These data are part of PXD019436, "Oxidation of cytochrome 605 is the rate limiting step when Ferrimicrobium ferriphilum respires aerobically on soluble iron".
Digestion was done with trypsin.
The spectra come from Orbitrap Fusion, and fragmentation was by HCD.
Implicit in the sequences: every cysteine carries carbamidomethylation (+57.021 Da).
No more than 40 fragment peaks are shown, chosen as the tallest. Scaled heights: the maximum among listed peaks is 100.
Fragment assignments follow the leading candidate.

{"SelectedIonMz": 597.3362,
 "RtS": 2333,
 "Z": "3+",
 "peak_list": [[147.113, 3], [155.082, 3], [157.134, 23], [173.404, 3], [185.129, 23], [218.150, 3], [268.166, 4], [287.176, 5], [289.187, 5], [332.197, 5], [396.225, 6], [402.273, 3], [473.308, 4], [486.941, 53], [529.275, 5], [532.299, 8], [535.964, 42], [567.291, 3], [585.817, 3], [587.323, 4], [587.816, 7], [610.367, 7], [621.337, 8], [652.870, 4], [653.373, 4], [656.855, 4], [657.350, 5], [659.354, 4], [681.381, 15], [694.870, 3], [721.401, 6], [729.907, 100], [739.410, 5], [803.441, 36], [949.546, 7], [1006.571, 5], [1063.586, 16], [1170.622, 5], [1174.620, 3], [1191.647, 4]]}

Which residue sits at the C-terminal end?
K (lysine).

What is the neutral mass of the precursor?
Taking the proton mass 1.00728 off the m/z and then multiplying by 3 gives 1788.987 Da.

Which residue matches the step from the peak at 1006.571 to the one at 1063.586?
A difference of 57.015 is observed; it matches glycine (G), residue mass 57.021.

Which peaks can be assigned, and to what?
  729.91 y15^2+
  486.94 y15^3+
  535.96 y16^3+
  803.44 y16^2+
  157.13 a2
  185.13 b2
  1063.59 y11
  681.38 y14^2+
  532.30 y11^2+
  587.82 y12-17^2+
  610.37 y6
  949.55 y9
  396.23 internal PGLQ
  721.40 y7-18
  332.20 b3
  1006.57 y10
  289.19 y3
  739.41 y7
  1191.65 y12
  587.32 y12-18^2+
  268.17 internal PGL
  653.37 y13^2+ iso1
  652.87 y13^2+
  473.31 y5
  659.35 b13^2+
  147.11 y1
  1174.62 y12-17
  155.08 internal PG
  694.87 b14^2+
  218.15 y2
  402.27 y4

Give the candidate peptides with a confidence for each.
AIFPGLQGGPLEHAIAAK (confidence 0.99)